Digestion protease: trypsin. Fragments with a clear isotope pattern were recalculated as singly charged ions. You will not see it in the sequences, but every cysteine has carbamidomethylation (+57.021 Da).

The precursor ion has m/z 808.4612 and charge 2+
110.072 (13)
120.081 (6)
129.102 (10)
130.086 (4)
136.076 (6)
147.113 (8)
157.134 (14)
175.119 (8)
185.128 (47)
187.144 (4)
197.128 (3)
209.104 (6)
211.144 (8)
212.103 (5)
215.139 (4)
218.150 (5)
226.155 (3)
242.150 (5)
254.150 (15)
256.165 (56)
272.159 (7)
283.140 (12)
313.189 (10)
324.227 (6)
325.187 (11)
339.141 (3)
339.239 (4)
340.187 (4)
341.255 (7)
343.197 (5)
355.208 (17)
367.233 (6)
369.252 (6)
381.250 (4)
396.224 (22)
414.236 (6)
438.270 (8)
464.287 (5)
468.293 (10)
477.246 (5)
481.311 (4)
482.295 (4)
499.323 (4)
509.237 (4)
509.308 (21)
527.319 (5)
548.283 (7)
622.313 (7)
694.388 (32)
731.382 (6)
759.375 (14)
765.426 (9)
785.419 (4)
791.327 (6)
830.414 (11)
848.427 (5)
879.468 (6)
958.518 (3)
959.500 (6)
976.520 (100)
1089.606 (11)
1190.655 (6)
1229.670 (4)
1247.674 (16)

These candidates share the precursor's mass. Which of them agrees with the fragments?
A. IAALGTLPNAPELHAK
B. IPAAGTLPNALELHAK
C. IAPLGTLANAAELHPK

A = IAALGTLPNAPELHAK.

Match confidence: almost certain, 99%
Assignments: 110.072 Imm-H | 129.102 y1-H2O | 130.086 y1-NH3 | 147.113 y1 | 157.134 a2 | 185.128 b2 | 187.144 internal TL-CO | 197.128 internal TL-H2O | 209.104 internal HA | 211.144 internal LP | 212.103 internal PN | 215.139 internal TL | 218.150 y2 | 242.150 internal ALG | 254.150 internal LGT-H2O | 256.165 b3 | 272.159 internal LGT | 283.140 internal PNA | 313.189 internal AALG | 325.187 internal LPN | 340.187 internal PEL | 341.255 a4 | 343.197 internal ALGT | 355.208 y3 | 369.252 b4 | 396.224 internal LPNA | 468.293 y4 | 477.246 internal PELH | 499.323 a6 | 509.237 internal PNAPE | 509.308 b6-H2O | 527.319 b6 | 548.283 internal PELHA | 694.388 y6 | 765.426 y7 | 879.468 y8 | 958.518 y9-H2O | 959.500 y9-NH3 | 976.520 y9 | 1089.606 y10 | 1190.655 y11 | 1229.670 y12-H2O | 1247.674 y12